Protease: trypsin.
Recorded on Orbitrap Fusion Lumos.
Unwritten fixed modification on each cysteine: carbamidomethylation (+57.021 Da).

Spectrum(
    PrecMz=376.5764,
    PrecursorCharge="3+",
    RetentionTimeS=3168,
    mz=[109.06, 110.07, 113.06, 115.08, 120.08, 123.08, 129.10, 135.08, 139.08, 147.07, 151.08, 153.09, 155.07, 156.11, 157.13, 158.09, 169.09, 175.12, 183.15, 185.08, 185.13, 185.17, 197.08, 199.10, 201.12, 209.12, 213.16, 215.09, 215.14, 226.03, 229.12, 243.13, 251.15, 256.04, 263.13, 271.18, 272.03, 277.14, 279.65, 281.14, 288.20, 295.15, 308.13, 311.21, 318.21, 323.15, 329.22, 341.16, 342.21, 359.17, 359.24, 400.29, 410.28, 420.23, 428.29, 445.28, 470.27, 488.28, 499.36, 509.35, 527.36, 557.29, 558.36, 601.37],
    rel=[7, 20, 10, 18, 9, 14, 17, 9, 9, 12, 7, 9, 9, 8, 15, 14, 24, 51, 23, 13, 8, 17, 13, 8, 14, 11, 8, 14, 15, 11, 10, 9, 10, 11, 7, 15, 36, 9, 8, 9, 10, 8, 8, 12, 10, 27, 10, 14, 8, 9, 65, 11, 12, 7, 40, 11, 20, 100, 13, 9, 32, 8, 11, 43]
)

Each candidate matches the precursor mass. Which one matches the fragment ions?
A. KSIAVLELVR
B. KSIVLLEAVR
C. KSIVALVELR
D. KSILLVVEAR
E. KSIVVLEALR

Pick E, KSIVVLEALR.

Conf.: very strong
Fragment matches:
157.13 AL-CO internal
158.09 y1-NH3
175.12 y1
185.13 AL internal
185.17 IV-CO internal
201.12 SI internal
213.16 IV internal
215.14 LE-CO internal
243.13 LE internal
271.18 y2-NH3
288.20 y2
311.21 b3-H2O
329.22 b3
342.21 y3-NH3
359.24 y3
400.29 a4
410.28 b4-H2O
428.29 b4
470.27 y4-H2O
488.28 y4
499.36 a5
509.35 b5-H2O
527.36 b5
601.37 y5